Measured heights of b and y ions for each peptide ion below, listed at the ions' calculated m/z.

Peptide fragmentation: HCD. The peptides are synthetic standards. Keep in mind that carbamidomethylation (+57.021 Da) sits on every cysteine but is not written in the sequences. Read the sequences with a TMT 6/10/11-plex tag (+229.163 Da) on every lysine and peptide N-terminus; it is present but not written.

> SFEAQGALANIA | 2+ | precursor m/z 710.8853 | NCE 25
920.468(999) = b7
1033.552(349) = b8
1104.589(325) = b9
792.409(279) = b5
1218.632(279) = b10
849.430(163) = b6
203.139(139) = y2
664.350(116) = b4
317.182(93) = y3
593.313(70) = b3
388.219(46) = y4

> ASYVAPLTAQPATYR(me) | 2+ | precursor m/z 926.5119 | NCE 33
721.408(999) = b5
650.371(839) = b4
551.303(669) = b3
651.364(569) = y12 2+
1131.616(470) = y10
301.207(430) = b1
388.239(410) = b2
189.135(330) = y1
1202.653(240) = y11
621.336(130) = y5
1231.688(130) = b10
921.479(100) = y8
931.545(80) = b7
820.431(70) = y7
1032.593(60) = b8
1301.721(60) = y12
1103.630(50) = b9
566.311(40) = y10 2+
1034.563(40) = y9
749.394(30) = y6
453.246(20) = y3

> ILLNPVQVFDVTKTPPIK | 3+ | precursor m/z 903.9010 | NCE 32
683.465(999) = y4
1014.119(577) = y14 2+
671.447(346) = y8 2+
569.422(269) = b3
343.254(230) = b1
456.338(192) = b2
963.595(192) = b13 2+
784.513(154) = y5
376.276(115) = y1
621.913(115) = y7 2+
1071.140(115) = y15 2+
586.413(77) = y3
802.495(77) = y10 2+
879.586(77) = b6
916.058(77) = y12 2+
1127.682(77) = y16 2+
1184.224(77) = y17 2+
571.389(38) = y6 2+
728.961(38) = y9 2+
852.029(38) = y11 2+
1007.645(38) = b7
1368.809(38) = b10

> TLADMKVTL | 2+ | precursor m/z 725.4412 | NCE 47
630.366(999) = b4
331.218(759) = b1
444.302(390) = b2
515.339(210) = b3
761.406(150) = b5
559.836(70) = b6 2+
820.516(70) = y5
332.218(60) = y3
689.476(50) = y4
935.543(30) = y6
1006.580(30) = y7
233.150(20) = y2
1119.665(10) = y8

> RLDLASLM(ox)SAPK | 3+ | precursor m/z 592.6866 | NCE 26
473.328(999) = y2
652.366(720) = b10 2+
573.331(397) = b8 2+
616.847(294) = b9 2+
631.398(264) = y4
307.695(206) = b3 2+
499.813(206) = b7 2+
237.168(162) = y2 2+
544.366(118) = y3
778.433(103) = y5
443.271(73) = b6 2+
998.620(59) = b7
1162.670(59) = y9
376.276(44) = y1
389.720(44) = y5 2+
798.503(44) = b5
885.536(44) = b6
364.237(29) = b4 2+
399.755(29) = b5 2+
614.382(29) = b3
1303.724(29) = b10
272.686(15) = y3 2+
446.262(15) = y6 2+

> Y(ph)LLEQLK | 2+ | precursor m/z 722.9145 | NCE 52
473.200(999) = b1
376.276(320) = y1
586.284(300) = b2
699.368(140) = b3
489.360(110) = y2
828.411(90) = b4
617.418(30) = y3
746.461(20) = y4
956.469(20) = b5
859.545(10) = y5

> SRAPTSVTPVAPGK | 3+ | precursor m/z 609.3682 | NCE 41
530.350(999) = y3
601.387(420) = y4
433.297(310) = y2
515.298(270) = b8 2+
265.679(230) = y3 2+
376.276(210) = y1
415.240(210) = b6 2+
797.508(140) = y6
563.825(120) = b9 2+
464.774(110) = b7 2+
1029.589(100) = b8
613.359(90) = b10 2+
829.473(90) = b6
700.456(70) = y5
928.541(60) = b7
473.303(40) = b2
237.155(30) = b2 2+
1225.710(30) = b10
301.197(20) = y4 2+
371.724(20) = b5 2+
499.316(20) = y8 2+
648.877(20) = b11 2+
898.556(20) = y7
1296.747(20) = b11
272.674(10) = b3 2+
317.202(10) = b1
544.340(10) = b3
742.441(10) = b5